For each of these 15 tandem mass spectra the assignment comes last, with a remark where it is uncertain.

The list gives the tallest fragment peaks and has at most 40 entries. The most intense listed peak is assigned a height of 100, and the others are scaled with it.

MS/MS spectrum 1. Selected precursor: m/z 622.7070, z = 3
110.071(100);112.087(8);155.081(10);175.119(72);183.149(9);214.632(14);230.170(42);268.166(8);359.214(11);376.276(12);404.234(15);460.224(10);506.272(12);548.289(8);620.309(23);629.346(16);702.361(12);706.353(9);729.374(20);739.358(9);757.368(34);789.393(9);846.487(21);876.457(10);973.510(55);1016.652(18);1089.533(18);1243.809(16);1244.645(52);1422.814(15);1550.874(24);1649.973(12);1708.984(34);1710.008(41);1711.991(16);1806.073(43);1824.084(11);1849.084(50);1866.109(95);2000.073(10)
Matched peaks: Imm-H 110.07, Imm-R-NH3 112.09, y(1) 175.12, tag ion 230.17, b(1) 359.21, b(10) 2+ 846.49, b(8) 1422.81, precursor 1866.11
Proposed sequence: [TMT6plex]-EIVNK[TMT6plex]HNELRR
Posterior probability: 90%
Modified residues: a TMT 6/10/11-plex tag on the N-terminus and a TMT 6/10/11-plex tag on K5; Monoisotopic mass: 1865.1001 Da; From protein: Cysteine-rich secretory protein 3 (CRISP3, P54108); Residues: 41-51

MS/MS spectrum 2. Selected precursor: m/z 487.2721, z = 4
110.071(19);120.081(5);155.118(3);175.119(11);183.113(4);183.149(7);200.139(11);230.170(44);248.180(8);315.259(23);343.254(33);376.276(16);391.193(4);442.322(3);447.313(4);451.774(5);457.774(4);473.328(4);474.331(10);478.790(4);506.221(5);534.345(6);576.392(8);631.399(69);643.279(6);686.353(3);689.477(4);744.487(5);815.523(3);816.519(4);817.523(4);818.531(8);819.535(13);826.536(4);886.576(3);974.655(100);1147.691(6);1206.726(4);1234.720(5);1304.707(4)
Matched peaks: tag ion 230.17, a(1) 315.26, b(1) 343.25, y(1) 376.28, y(2) 473.33, y(10)-NH3 2+ 686.35
Proposed sequence: [TMT6plex]-LQSLEVGTDWDPK[TMT6plex]
Posterior probability: 90%
Modified residues: a TMT 6/10/11-plex tag on the N-terminus and a TMT 6/10/11-plex tag on K13; Monoisotopic mass: 1945.0562 Da; From protein: Xylosyltransferase 2 (XYLT2, Q9H1B5); Residues: 643-655

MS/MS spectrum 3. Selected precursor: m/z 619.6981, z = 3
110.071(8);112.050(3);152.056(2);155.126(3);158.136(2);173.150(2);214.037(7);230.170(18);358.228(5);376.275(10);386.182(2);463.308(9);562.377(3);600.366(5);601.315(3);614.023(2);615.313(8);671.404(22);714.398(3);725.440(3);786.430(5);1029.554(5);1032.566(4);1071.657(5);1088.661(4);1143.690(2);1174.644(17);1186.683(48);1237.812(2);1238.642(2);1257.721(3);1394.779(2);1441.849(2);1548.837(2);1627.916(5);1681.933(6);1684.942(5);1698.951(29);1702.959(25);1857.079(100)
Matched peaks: Imm-H 110.07, tag ion 230.17, y(1) 376.28, y(2) 463.31, y(3) 600.37, b(4) 601.32, precursor-NH3 3+ 614.02, y(4) 671.40, b(5) 714.40, y(5) 786.43, b(6) 1071.66, y(6) 1143.69, b(7) 1186.68, b(8) 1257.72, b(9) 1394.78, y(9) 1441.85, precursor 1857.08
Proposed sequence: [TMT6plex]-GENALK[TMT6plex]DAHSK[TMT6plex]
Posterior probability: 99%
Modified residues: a TMT 6/10/11-plex tag on the N-terminus, a TMT 6/10/11-plex tag on K6 and a TMT 6/10/11-plex tag on K11; Monoisotopic mass: 1856.0724 Da; From protein: Keratin, type II cytoskeletal 4 (KRT4, P19013); Residues: 390-400

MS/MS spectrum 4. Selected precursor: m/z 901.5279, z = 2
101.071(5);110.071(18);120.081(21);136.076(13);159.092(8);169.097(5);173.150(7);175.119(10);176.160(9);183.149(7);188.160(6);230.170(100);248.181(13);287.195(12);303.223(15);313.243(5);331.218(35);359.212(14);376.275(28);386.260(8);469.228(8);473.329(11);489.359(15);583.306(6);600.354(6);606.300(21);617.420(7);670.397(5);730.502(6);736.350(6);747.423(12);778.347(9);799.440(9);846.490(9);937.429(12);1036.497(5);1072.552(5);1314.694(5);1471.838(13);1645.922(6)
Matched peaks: Imm-Q 101.07, tag ion 230.17, a(1) 303.22, b(1) 331.22, y(1) 376.28, int PLEE 469.23, y(2) 489.36, y(3) 617.42, b(4) 670.40, y(4) 730.50, b(5) 799.44, b(7) 1072.55, y(10) 1471.84
Proposed sequence: [TMT6plex]-TPLEELC[Carbamidomethyl]LQIK[TMT6plex]
Posterior probability: 99%
Modified residues: a TMT 6/10/11-plex tag on the N-terminus, carbamidomethylation on C7 and a TMT 6/10/11-plex tag on K11; Monoisotopic mass: 1801.0425 Da; From protein: ATP-dependent DNA/RNA helicase DHX36 (DHX36, Q9H2U1); Residues: 634-644

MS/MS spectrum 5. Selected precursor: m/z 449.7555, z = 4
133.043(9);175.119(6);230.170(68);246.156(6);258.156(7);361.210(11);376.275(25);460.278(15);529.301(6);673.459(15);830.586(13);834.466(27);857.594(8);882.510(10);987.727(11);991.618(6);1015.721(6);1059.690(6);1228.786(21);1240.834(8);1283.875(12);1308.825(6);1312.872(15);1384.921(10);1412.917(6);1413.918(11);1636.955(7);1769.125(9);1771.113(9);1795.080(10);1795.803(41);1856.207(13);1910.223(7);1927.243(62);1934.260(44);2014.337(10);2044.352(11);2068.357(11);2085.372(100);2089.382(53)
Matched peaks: Imm-C(cam) 133.04, tag ion 230.17, b(1) 361.21, y(1) 376.28, b(2) 460.28, y(4) 991.62
Proposed sequence: [TMT6plex]-MVC[Carbamidomethyl]ANK[TMT6plex]EEK[TMT6plex]
Posterior probability: 90%
Modified residues: a TMT 6/10/11-plex tag on the N-terminus, carbamidomethylation on C3, a TMT 6/10/11-plex tag on K6 and a TMT 6/10/11-plex tag on K9; Monoisotopic mass: 1794.9941 Da; From protein: Glutathione reductase, mitochondrial (GSR, P00390); Residues: 465-473

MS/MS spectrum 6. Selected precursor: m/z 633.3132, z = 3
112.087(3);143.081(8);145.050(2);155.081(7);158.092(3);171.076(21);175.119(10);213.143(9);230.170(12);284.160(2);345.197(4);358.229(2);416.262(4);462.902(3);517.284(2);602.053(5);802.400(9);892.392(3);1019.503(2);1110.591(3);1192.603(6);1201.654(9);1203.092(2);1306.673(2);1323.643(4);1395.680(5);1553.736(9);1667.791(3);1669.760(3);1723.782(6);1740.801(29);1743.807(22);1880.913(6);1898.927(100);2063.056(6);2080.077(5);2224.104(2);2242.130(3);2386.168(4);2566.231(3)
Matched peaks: Imm-R-NH3 112.09, y(1)-NH3 158.09, y(1) 175.12, tag ion 230.17, b(1) 345.20, y(9) 892.39, b(7) 1192.60, y(11) 1306.67, b(8) 1323.64, y(13) 1553.74
Proposed sequence: [TMT6plex]-DSC[Carbamidomethyl]GK[TMT6plex]GEMATGNGR
Posterior probability: 90%
Modified residues: a TMT 6/10/11-plex tag on the N-terminus, carbamidomethylation on C3 and a TMT 6/10/11-plex tag on K5; Monoisotopic mass: 1896.9188 Da; From protein: Prefoldin subunit 3 (VBP1, P61758); Residues: 6-19

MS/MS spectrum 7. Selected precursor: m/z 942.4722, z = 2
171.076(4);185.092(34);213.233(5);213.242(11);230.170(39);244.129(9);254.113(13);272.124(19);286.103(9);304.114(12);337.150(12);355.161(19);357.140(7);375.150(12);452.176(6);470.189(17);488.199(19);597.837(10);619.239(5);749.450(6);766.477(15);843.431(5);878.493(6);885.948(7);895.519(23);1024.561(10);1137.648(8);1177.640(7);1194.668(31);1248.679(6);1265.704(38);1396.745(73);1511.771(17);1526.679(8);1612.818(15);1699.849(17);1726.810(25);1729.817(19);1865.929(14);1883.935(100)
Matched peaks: b(2) 185.09, tag ion 230.17, a(3) 244.13, b(3)-H2O 254.11, b(3) 272.12, int STD-H2O 286.10, int STD 304.11, b(4)-H2O 355.16, int ASTD 375.15, b(5)-H2O 470.19, b(5) 488.20, y(8) 2+ 597.84, b(6) 619.24, y(4)-NH3 749.45, y(4) 766.48, y(5)-NH3 878.49, y(14) 2+ 885.95, y(5) 895.52, y(6) 1024.56, y(7) 1137.65, y(8)-NH3 1177.64, y(8) 1194.67, y(9)-NH3 1248.68, y(9) 1265.70, y(10) 1396.75, y(11) 1511.77, y(12) 1612.82, y(13) 1699.85, precursor 1883.94
Proposed sequence: [Acetyl]-AASTDMAGLEESFRK[TMT6plex]
Posterior probability: 99%
Modified residues: acetylation on the N-terminus and a TMT 6/10/11-plex tag on K15; Monoisotopic mass: 1882.9298 Da; From protein: Tubulin polymerization-promoting protein family member 3 (TPPP3, Q9BW30); Residues: 2-16

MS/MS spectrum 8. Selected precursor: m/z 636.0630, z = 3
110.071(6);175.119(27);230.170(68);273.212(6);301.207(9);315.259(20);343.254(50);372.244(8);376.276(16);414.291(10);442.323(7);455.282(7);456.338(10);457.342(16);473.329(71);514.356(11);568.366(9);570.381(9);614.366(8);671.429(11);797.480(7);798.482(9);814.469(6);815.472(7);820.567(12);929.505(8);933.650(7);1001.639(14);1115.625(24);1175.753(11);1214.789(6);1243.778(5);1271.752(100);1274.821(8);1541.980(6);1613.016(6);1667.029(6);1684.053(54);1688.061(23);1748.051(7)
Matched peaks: tag ion 230.17, a(1) 273.21, b(1) 301.21, b(2) 372.24, y(1) 376.28, b(3)-CH4SO 455.28, b(4)-CH4SO 568.37, y(3) 820.57, y(4) 933.65, y(6) 1175.75, y(7) 1274.82, y(10)-CH4SO 1541.98
Proposed sequence: [TMT6plex]-AAM[Oxidation]IVNQLSK[TMT6plex]K[TMT6plex]
Posterior probability: 90%
Modified residues: a TMT 6/10/11-plex tag on the N-terminus, oxidation on M3, a TMT 6/10/11-plex tag on K10 and a TMT 6/10/11-plex tag on K11; Monoisotopic mass: 1905.1690 Da; From protein: Junction plakoglobin (JUP, P14923); Residues: 162-172

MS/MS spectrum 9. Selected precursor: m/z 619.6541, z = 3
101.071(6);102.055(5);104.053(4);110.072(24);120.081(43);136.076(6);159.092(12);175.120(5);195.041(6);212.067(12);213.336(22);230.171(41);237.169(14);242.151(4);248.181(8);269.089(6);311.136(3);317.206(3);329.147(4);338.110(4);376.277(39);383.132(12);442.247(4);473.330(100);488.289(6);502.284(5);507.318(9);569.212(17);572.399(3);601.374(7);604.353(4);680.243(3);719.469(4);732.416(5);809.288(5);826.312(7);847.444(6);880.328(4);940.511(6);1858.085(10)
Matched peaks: Imm-Q 101.07, Imm-M 104.05, tag ion 230.17, y(2) 2+ 237.17, y(1) 376.28, y(2) 473.33, b(4) 604.35
Proposed sequence: [TMT6plex]-VTSSM[Oxidation]SSPSM[Oxidation]QPK[TMT6plex]
Posterior probability: 90%
Modified residues: a TMT 6/10/11-plex tag on the N-terminus, oxidation on M5, oxidation on M10 and a TMT 6/10/11-plex tag on K13; Monoisotopic mass: 1855.9425 Da; From protein: Liprin-alpha-1 (PPFIA1, Q13136); Residues: 1166-1178

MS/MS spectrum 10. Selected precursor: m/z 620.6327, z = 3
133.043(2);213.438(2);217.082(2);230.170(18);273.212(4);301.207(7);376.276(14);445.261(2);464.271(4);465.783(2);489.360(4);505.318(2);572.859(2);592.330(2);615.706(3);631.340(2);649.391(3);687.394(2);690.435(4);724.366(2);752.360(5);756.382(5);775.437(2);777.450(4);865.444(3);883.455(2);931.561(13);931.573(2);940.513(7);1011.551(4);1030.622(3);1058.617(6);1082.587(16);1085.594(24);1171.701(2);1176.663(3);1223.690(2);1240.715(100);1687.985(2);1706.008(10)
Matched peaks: Imm-C(cam) 133.04, tag ion 230.17, b(2) 445.26, b(3) 631.34, y(6) 756.38
Proposed sequence: [TMT6plex]-QSWGQC[Carbamidomethyl]QPVC[Carbamidomethyl]QPR
Posterior probability: 90%
Modified residues: a TMT 6/10/11-plex tag on the N-terminus, carbamidomethylation on C6 and carbamidomethylation on C10; Monoisotopic mass: 1858.8770 Da; From protein: Nephronectin (NPNT, Q6UXI9); Residues: 51-63

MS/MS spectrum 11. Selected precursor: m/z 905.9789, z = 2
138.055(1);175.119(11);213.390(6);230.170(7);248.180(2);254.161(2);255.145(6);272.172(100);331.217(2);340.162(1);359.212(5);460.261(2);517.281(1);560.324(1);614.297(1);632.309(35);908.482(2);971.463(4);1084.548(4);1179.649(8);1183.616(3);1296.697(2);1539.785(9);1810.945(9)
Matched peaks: y(1) 175.12, tag ion 230.17, y(2)-H2O 254.16, y(2)-NH3 255.15, y(2) 272.17, a(1) 331.22, int PGGQ 340.16, b(1) 359.21, b(2) 460.26, b(3) 517.28, b(4)-H2O 614.30, b(4) 632.31, b(8) 971.46, b(9) 1084.55, y(12) 1179.65, b(10) 1183.62, b(11) 1296.70, b(14) 1539.79, precursor 1810.95
Proposed sequence: [TMT6plex]-ETGDPGGQLVLAGDPR
Posterior probability: 99%
Modified residues: a TMT 6/10/11-plex tag on the N-terminus; Monoisotopic mass: 1809.9424 Da; From protein: Helicase MOV-10 (MOV10, Q9HCE1); Residues: 667-682

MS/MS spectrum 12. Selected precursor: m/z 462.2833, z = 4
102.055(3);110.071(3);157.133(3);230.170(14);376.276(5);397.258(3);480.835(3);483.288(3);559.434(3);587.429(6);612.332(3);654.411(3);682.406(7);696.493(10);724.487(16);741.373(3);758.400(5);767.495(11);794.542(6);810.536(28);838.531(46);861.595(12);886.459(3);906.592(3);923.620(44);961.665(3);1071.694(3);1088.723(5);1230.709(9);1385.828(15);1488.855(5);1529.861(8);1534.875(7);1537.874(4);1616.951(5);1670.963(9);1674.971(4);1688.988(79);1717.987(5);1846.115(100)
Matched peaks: Imm-E 102.06, tag ion 230.17, y(1) 376.28, y(4) 2+ 480.84, b(2)-NH3 483.29, b(3)-NH3 612.33, b(4)-NH3 741.37, b(4) 758.40, y(3) 861.60, b(5) 886.46, y(5)-NH3 1071.69, y(5) 1088.72, precursor 1846.12
Proposed sequence: [TMT6plex]-NREEQVQK[TMT6plex]K[TMT6plex]
Posterior probability: 90%
Modified residues: a TMT 6/10/11-plex tag on the N-terminus, a TMT 6/10/11-plex tag on K8 and a TMT 6/10/11-plex tag on K9; Monoisotopic mass: 1845.1041 Da; From protein: Ankyrin repeat and KH domain-containing protein 1 (ANKHD1, Q8IWZ3); Residues: 823-831

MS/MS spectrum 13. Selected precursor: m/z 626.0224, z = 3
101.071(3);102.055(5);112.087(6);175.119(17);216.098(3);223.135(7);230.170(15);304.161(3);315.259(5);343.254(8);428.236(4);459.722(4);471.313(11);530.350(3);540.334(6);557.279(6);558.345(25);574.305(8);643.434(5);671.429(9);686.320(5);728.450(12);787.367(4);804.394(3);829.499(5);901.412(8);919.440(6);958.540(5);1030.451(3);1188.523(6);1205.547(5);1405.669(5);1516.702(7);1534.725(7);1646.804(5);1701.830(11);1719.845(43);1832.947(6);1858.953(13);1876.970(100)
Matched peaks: Imm-Q 101.07, Imm-E 102.06, Imm-R-NH3 112.09, y(1) 175.12, tag ion 230.17, y(2) 304.16
Proposed sequence: [TMT6plex]-VQK[TMT6plex]ESQATLEER
Posterior probability: 60%
Other possibilities: [TMT6plex]-IRK[TMT6plex]ELDEETER, 5%
Different peptides fit this precursor.

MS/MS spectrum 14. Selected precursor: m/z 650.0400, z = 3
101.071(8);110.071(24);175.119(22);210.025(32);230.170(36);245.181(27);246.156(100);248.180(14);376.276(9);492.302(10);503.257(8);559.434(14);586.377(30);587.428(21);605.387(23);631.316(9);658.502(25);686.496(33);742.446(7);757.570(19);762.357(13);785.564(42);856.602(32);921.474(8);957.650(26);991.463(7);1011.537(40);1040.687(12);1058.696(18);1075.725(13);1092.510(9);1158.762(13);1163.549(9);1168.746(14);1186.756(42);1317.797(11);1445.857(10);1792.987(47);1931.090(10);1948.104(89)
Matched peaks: Imm-Q 101.07, y(1) 175.12, tag ion 230.17, y(2) 246.16, y(5) 503.26, a(1) 559.43, b(1) 587.43, y(6) 631.32, a(2) 658.50, b(2) 686.50, a(3) 757.57, y(7) 762.36, b(3) 785.56, b(4) 856.60, b(5) 957.65, y(9) 991.46, b(6)-H2O 1040.69, b(6) 1058.70, y(10) 1092.51, a(7) 1158.76, y(11) 1163.55, b(7)-H2O 1168.75, b(7) 1186.76, b(8) 1317.80, b(9) 1445.86, precursor 1948.10
Proposed sequence: [TMT6plex]-K[TMT6plex]VVATTQMQAADAR
Posterior probability: 99%
Modified residues: a TMT 6/10/11-plex tag on the N-terminus and a TMT 6/10/11-plex tag on K1; Monoisotopic mass: 1947.0977 Da; From protein: Aminopeptidase N (ANPEP, P15144); Residues: 205-218

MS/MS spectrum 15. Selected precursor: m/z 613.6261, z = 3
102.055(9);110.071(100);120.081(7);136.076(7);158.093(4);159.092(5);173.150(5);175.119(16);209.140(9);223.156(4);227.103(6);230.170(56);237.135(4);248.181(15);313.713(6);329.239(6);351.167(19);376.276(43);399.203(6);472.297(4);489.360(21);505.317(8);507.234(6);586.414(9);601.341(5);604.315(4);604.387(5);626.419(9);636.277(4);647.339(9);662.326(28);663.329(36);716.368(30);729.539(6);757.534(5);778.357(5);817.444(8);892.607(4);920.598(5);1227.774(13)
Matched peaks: Imm-E 102.06, y(1)-NH3 158.09, y(1) 175.12, tag ion 230.17, b(2) 472.30, y(4) 507.23, b(3) 601.34, y(5) 636.28, b(4) 716.37
Proposed sequence: [TMT6plex]-ELEDVTESAESMNR
Posterior probability: 90%
Modified residues: a TMT 6/10/11-plex tag on the N-terminus; Monoisotopic mass: 1837.8567 Da; From protein: Myosin-14 (MYH14, Q7Z406); Residues: 1923-1936

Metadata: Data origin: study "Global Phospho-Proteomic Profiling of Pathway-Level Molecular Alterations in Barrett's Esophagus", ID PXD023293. The sample analysed here came from Homo sapiens. Proteolysis was carried out with trypsin. The mass spectrometer was Q Exactive HF-X. These are deconvoluted peaks, so an ion of higher charge, the precursor included, can appear at its 1+ m/z.